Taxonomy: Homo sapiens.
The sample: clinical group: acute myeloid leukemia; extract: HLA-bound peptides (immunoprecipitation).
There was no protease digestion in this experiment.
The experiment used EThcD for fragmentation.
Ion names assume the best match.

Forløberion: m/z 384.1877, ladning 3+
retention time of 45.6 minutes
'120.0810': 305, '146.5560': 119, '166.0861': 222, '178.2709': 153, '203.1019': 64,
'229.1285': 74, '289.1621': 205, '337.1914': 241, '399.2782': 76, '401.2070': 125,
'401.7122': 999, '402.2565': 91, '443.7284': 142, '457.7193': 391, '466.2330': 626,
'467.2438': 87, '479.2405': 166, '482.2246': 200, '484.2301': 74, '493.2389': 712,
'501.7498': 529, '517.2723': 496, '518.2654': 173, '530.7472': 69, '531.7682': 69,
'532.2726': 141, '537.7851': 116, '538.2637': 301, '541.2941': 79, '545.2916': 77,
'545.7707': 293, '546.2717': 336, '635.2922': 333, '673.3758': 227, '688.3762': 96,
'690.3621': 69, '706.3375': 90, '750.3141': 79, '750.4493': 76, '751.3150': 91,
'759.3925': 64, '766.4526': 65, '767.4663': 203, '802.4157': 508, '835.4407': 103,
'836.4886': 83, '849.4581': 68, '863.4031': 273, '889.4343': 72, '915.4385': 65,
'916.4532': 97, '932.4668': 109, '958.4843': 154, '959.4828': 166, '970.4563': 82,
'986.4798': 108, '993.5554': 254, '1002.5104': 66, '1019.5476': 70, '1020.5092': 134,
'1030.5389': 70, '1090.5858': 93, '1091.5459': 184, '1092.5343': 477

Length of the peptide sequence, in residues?
9 residues in total.

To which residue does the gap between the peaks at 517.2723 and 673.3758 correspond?
The peaks are 156.1035 apart, matching arginine (R) with residue mass 156.1011.

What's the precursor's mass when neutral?
Computed: 1149.541 Da. Method: (m/z − 1.00728) × 3.

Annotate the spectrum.
y1 +F 166.0861
y8^2 518.2654
z5 635.2922
z6 +D 750.3141
z7 +L 863.4031
b7^2 457.7193
b8^2 +A 493.2389
c2 +DR 289.1621
c4 +LD 517.2723
c5 +R 673.3758
c5^2 337.1914
c6 +E 802.4157
c6^2 401.7122
c7^2 +E 466.2330
c8^2 +A 501.7498
z8+H 1020.5092
b8-H2O^2 484.2301
imm. F 120.0810

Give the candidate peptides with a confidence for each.
DRLDREEAF [99%]